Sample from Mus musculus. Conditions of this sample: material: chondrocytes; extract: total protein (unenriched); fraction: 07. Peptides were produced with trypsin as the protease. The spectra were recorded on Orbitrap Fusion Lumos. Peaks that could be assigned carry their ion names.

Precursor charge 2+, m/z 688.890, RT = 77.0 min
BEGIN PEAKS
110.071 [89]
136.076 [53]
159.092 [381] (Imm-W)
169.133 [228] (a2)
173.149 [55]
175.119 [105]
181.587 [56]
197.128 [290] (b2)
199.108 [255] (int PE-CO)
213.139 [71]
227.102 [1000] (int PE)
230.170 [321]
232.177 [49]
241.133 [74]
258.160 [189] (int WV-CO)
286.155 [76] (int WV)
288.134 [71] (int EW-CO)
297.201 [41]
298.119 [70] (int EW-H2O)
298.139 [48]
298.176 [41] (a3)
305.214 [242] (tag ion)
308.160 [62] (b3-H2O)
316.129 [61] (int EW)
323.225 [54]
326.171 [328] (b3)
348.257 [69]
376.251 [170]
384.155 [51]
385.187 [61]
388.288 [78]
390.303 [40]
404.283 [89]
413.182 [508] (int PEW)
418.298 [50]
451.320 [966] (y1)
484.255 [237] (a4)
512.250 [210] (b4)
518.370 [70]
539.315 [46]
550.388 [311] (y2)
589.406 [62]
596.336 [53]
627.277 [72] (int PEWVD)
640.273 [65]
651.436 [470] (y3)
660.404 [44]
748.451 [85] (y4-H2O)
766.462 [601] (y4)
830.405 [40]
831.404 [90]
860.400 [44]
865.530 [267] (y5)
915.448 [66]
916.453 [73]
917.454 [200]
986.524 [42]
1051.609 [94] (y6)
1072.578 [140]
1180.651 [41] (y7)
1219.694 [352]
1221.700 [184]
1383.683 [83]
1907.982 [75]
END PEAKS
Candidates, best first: {"VPEWVDTVK[TMTpro]": "99%"}
Elemental formula: C58[13C]7H102N12[15N]2O18
Calculated mass: 1375.7672 Da
Intensity explained: 68%
Backbone bonds with an ion: 7 of 8
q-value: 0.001
From protein: Small ribosomal subunit protein eS19 (Rps19, Q9CZX8)
Protein positions: 30-38
Taxon: Mus musculus
Measured neutral mass: 1375.765 Da
Order not fixed by the main ion series: V1-P2